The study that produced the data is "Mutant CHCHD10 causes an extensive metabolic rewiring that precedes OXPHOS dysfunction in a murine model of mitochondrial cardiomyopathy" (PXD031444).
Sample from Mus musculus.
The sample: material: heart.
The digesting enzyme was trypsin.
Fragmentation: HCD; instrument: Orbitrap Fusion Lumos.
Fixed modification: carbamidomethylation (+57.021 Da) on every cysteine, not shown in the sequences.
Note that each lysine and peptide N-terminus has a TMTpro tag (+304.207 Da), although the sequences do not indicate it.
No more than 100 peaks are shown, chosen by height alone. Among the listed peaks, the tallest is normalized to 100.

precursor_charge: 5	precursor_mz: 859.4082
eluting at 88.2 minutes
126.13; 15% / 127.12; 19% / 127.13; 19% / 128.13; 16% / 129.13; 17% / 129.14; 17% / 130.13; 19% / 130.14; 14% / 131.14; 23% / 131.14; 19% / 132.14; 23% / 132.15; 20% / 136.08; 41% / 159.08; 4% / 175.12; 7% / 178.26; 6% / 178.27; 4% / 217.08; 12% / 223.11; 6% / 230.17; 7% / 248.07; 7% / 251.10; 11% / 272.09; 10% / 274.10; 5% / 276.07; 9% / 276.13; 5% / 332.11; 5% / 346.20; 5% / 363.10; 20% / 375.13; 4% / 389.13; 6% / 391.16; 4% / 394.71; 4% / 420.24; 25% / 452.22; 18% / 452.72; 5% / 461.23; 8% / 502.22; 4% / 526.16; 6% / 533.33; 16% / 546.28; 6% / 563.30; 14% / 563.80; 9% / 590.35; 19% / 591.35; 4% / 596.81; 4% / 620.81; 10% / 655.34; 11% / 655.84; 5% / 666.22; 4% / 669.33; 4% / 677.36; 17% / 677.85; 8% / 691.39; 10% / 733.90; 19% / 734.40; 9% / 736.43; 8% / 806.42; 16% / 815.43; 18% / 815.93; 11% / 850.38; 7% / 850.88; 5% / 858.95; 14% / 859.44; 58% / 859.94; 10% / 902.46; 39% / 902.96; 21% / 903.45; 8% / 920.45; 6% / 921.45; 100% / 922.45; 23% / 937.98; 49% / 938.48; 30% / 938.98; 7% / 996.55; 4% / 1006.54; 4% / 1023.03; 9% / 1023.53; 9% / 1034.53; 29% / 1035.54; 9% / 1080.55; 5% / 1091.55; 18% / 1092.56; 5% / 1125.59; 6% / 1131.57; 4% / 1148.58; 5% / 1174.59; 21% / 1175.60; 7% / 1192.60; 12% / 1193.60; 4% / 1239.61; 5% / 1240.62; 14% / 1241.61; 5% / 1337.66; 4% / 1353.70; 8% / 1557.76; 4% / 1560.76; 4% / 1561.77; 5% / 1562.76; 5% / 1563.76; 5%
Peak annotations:
ion	m/z
y1 +R	175.12
y5	996.55
y6 +E	1125.59
y6++	563.30
y7 +D	1240.62
y7++	620.81
y8 +I	1353.70
y8++	677.36
y9++ +L	733.90
y10++ +Y	815.43
y12++ +SS	902.46
y13++ +A	937.98
y15++ +GI	1023.03
y16++ +D	1080.55
b1 +D	420.24
b2 +L	533.33
b3 +G	590.35
b4 +T	691.39
b5 +D	806.42
b6 +D	921.45
b7 +L	1034.53
b8 +G	1091.55
b9 +T	1192.60
b9-H2O	1174.59
b10-H2O	1337.66
a7	1006.54
internal GT	159.08
internal TD	217.08
internal YS-CO	223.11
internal SC	248.07
internal YS	251.10
internal GTD	274.10
internal CD	276.07
internal TDD	332.11
internal SCD	363.10
internal CDV	375.13
internal GTDD	389.13
internal YSCD	526.16
immonium Y	136.08
reporter	126.13
reporter	127.12
reporter	127.13
reporter	128.13
reporter	129.13
reporter	129.14
reporter	130.13
reporter	130.14
reporter	131.14
reporter	131.14
reporter	132.14
reporter	132.15
y6++ isotope	563.80
b3 isotope	591.35
y8++ isotope	677.85
y9++ isotope	734.40
y10++ isotope	815.93
y12++ isotope	902.96
b6 isotope	922.45
y13++ isotope	938.48
y13++ 2nd isotope	938.98
y15++ isotope	1023.53
b7 isotope	1035.54
b8 isotope	1092.56
b9-H2O isotope	1175.60
b9 isotope	1193.60
y7 isotope	1241.61
Call: DLGTDDLGTYSCDVTDTDGIASSYLIDEEEMKR
ID confidence: 99%
Competing matches: none close
Mods: only the fixed ones | Chemical formula: C168[13C]14H288N40[15N]4O70S2 | Calculated monoisotopic mass: 4292.0121 Da | Neutral mass: 4292.005 Da